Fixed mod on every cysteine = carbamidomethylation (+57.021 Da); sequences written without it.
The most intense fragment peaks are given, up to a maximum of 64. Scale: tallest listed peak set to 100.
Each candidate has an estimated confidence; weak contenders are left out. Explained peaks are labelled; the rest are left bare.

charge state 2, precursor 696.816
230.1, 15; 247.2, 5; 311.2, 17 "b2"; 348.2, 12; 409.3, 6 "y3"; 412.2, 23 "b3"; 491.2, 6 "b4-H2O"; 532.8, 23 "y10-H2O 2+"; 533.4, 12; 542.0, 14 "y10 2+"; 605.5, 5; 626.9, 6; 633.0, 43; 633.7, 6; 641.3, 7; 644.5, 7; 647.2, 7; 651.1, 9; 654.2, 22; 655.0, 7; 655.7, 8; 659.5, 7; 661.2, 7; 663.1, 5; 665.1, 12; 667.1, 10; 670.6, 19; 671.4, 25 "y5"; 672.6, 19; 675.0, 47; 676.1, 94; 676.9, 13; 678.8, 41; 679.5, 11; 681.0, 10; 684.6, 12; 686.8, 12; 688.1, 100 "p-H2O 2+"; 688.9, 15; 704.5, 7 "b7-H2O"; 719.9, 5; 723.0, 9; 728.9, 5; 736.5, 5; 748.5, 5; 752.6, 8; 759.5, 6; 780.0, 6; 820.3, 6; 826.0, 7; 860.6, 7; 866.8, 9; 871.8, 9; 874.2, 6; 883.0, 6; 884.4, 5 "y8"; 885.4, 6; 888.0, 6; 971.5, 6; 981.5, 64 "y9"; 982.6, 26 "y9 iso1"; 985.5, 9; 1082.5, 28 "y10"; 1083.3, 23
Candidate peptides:
1) YM[Oxidation]TPGGVFDAYR, probability 0.90
Mods: oxidation on M2; Elemental formula: C63H89N15O19S; Calculated monoisotopic mass: 1391.6180 Da; Matched intensity: 35%; Cleavages seen: 5 of 11; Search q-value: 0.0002; Protein: Electron transfer flavoprotein small subunit (B2M23_01175, A0AAC9W1U6); Protein positions: 185-196; Observed mass: 1391.617 Da; Residues the ladder does not order: Y1-M2, G5-V7, F8-D9, A10-R12

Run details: Organism: Eubacterium limosum. Conditions of this sample: strain: ATCC 8486; material: cells; medium: defined medium with 50 mM proline betaine; treatment: growth substrate proline betaine. Enzyme: trypsin. MS/MS acquired on Orbitrap Fusion. The fragment scans are low resolution (about ±0.5 m/z).